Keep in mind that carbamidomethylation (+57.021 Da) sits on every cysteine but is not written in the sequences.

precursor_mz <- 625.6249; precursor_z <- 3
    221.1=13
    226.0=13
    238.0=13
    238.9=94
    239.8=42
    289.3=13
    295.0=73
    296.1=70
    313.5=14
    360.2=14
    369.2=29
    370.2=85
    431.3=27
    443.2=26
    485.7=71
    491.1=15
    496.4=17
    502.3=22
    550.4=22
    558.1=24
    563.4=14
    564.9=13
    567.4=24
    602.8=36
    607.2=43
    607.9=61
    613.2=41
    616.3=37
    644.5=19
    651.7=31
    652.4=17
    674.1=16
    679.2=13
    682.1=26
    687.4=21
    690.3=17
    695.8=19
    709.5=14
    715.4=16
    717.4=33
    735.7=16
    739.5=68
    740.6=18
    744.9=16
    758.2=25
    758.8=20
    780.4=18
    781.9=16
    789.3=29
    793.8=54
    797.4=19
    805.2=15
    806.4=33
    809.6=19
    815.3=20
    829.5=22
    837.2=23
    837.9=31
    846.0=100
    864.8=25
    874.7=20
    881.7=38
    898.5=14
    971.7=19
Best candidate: GAS[Phospho]PPLEDGAGGAAAAAAAAAK (0.90)
Modified residues: phosphorylation on S3
Chemical formula: C75H124N23O31P
Monoisotopic mass: 1873.8571 Da
Share of listed intensity explained: 25%
Bonds covered: 9 of 21
Order taken from the database: G1-G9, A10-A13, A21-K22
Assigned peaks:
  793.8 b19^2
  616.3 b14^2
  602.8 b15-98^2
  806.4 b9-98
  651.7 b15^2
  431.3 y5
  567.4 b14-98^2
  829.5 b20^2
  502.3 y6
  687.4 b16^2
  644.5 y8
  971.7 y13
  780.4 b20-98^2
  496.4 b12-98^2
  674.1 b17-98^2
  744.9 b19-98^2
  715.4 y9
  709.5 b18-98^2
  360.2 y4
  289.3 y3

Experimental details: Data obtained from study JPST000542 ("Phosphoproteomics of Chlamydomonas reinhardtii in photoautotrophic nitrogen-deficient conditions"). Sample details: organism: Chlamydomonas reinhardtii; material: cells; genotype: wild type; medium: photoautotrophic, nitrogen-deficient, air with 5% CO2. Enzymatic digestion was performed using trypsin. The spectra were recorded on LTQ Orbitrap. Expect fragment mass errors of up to 0.5 m/z.